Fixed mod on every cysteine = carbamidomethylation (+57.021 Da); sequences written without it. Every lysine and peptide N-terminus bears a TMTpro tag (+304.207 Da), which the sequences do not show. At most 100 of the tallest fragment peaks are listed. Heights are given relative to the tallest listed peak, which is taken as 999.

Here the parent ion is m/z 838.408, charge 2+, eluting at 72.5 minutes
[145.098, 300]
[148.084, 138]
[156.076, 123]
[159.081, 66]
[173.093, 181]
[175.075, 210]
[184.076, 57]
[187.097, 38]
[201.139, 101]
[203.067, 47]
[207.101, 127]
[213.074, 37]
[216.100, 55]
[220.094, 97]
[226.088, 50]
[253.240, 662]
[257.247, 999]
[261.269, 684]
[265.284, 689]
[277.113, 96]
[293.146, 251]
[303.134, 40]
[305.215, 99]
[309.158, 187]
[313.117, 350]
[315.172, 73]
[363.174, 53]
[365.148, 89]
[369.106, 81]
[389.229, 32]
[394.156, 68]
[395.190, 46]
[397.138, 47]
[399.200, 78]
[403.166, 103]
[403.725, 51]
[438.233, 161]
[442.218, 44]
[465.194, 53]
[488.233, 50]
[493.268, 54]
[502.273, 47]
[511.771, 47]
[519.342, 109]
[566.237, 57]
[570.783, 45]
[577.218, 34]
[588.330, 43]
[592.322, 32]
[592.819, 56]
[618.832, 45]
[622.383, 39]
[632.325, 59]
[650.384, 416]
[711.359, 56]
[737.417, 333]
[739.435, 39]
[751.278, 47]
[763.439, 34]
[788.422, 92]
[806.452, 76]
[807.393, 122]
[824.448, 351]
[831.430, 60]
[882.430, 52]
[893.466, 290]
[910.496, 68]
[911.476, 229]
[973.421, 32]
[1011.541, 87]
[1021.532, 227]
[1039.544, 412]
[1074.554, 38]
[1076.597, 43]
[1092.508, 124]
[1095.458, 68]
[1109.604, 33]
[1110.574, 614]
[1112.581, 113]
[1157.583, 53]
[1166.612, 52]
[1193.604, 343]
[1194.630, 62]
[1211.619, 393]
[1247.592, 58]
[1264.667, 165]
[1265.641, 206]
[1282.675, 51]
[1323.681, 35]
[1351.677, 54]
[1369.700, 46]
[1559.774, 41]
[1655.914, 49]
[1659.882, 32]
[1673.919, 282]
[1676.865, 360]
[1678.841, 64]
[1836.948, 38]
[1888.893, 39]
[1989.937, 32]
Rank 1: TLMSSSQATASSSN (prob. 0.99)
Molecular formula: C60[13C]7H115N17[15N]2O28S | Calculated mass: 1674.8055 Da | Bond coverage: 11 of 13 | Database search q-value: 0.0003 | Taxon: Cricetulus griseus | Measured neutral mass: 1674.801 Da | Cleavage: one end was not made by the enzyme | Order not fixed by the main ion series: T1-L2, S13-N14
Ions assigned: 1110.574 is b(8) | 650.384 is b(3) | 1039.544 is b(7) | 1211.619 is b(9) | 824.448 is b(5) | 1193.604 is b(9)-18 | 737.417 is b(4) | 893.466 is b(6)-18 | 911.476 is b(6) | 1021.532 is b(7)-18 | 1265.641 is b(10)-17 | 1264.667 is b(10)-18 | 519.342 is b(2) | 305.215 is cleaved tag | 220.094 is y(2) | 1011.541 is a(7) | 806.452 is b(5)-18 | 394.156 is y(4) | 566.237 is y(6) | 1351.677 is b(11)-18 | 465.194 is y(5) | 1282.675 is b(10) | 203.067 is y(2)-17 | 1369.700 is b(11) | 622.383 is a(3)

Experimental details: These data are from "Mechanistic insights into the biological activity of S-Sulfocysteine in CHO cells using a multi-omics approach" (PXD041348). This sample is of Cricetulus griseus origin. Conditions of this sample: run type: fraction series; strain: CHO-K1 GS; material: cells; extract: tryptic peptides, high pH reversed-phase fraction; fraction: fraction 3. Proteolysis: trypsin. Spectrometer: timsTOF Pro.